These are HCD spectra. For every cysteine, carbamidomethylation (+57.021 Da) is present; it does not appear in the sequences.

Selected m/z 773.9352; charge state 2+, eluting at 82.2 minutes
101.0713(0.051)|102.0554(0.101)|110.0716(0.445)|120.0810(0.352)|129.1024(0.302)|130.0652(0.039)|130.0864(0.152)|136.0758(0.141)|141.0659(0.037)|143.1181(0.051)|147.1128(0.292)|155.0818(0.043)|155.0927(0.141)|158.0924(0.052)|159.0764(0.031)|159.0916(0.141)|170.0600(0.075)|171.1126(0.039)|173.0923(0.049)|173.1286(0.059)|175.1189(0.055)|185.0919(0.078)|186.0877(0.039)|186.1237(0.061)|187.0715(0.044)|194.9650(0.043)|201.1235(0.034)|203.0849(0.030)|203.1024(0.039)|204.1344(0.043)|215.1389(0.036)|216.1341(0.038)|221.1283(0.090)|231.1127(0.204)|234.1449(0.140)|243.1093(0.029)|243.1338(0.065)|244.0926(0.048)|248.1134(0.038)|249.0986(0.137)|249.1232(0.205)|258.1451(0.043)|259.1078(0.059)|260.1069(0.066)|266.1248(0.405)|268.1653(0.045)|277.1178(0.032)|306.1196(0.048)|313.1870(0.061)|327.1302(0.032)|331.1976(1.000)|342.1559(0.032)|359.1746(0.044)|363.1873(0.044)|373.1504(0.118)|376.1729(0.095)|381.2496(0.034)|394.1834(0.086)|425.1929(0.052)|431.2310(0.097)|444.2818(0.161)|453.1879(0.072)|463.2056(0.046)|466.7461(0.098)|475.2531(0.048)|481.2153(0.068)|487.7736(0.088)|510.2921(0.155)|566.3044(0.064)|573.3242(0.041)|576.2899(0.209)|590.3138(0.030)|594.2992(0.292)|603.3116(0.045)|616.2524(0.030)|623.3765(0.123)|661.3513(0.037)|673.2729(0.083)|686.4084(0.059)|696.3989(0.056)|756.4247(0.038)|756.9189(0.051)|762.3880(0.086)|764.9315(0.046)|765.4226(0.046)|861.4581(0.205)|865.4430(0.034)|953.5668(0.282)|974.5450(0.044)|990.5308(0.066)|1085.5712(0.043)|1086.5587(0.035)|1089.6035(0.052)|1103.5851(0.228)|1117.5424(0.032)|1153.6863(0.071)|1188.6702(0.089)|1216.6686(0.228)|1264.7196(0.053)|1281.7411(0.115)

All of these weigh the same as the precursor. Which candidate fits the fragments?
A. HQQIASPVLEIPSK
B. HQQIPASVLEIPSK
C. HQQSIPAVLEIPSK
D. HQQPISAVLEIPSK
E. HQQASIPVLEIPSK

Choose C, HQQSIPAVLEIPSK.

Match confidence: 99%
Ion assignments: y1 (147.1128); y2 (234.1449); y3 (331.1976); y4 (444.2818); y5 (573.3242); y6 (686.4084); y9 (953.5668); y11 (1153.6863); y12 (1281.7411); b2 (266.1248); b3 (394.1834); b4 (481.2153); b5 (594.2992); b7 (762.3880); b8 (861.4581); b8++ (431.2310); b9 (974.5450); b9++ (487.7736); b10 (1103.5851); b11 (1216.6686); y1-H2O (129.1024); y1-NH3 (130.0864); y2-H2O (216.1341); y3-H2O (313.1870); y12-NH3 (1264.7196); y13-H2O++ (696.3989); b2-H2O (248.1134); b2-NH3 (249.0986); b3-H2O (376.1729); b4-H2O (463.2056); b5-H2O (576.2899); b10-H2O (1085.5712); b10-NH3 (1086.5587); a5 (566.3044); a11 (1188.6702); precursor-H2O++ (764.9315); precursor-NH3++ (765.4226); AV-CO internal (143.1181); AV internal (171.1126); SI-CO internal (173.1286); PS internal (185.0919); SI internal (201.1235); LE-CO internal (215.1389); LE internal (243.1338); PAV internal (268.1653); IPAV internal (381.2496); PAVLE internal (510.2921); PAVLEI internal (623.3765); Imm-Q (101.0713); Imm-E (102.0554); Imm-H (110.0716)